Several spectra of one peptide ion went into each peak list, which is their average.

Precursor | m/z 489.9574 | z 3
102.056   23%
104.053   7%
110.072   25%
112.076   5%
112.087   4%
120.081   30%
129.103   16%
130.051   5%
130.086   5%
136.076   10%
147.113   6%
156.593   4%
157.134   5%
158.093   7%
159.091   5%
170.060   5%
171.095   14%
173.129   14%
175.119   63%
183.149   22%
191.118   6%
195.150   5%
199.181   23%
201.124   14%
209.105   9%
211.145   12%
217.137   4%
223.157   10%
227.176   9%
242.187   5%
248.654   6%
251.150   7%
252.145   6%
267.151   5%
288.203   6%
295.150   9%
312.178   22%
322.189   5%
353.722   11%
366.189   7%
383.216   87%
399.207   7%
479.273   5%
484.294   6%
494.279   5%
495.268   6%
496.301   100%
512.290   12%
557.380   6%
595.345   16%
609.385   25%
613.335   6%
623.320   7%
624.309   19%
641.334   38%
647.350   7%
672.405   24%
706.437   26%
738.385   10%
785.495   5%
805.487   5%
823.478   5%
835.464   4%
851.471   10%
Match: KM(ox)NITRVIIAHR - near certain
Modified residues: oxidation on M2; Chemical formula: C63H114N22O16S; Calculated mass: 1466.8504 Da; Matched intensity: 46%
Assigned peaks:
104.053 → immonium M
110.072 → immonium H
112.087 → immonium R-NH3
156.593 → y2++
158.093 → y1-NH3
175.119 → y1
199.181 → int. II-CO
209.105 → int. AH
227.176 → int. II
248.654 → y4++
295.150 → y2-NH3
312.178 → y2
322.189 → int. IAH
366.189 → y3-NH3
383.216 → y3
479.273 → y4-NH3
496.301 → y4
609.385 → y5

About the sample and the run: The sample was sourced from Escherichia coli. The spectra were recorded with HCD fragmentation.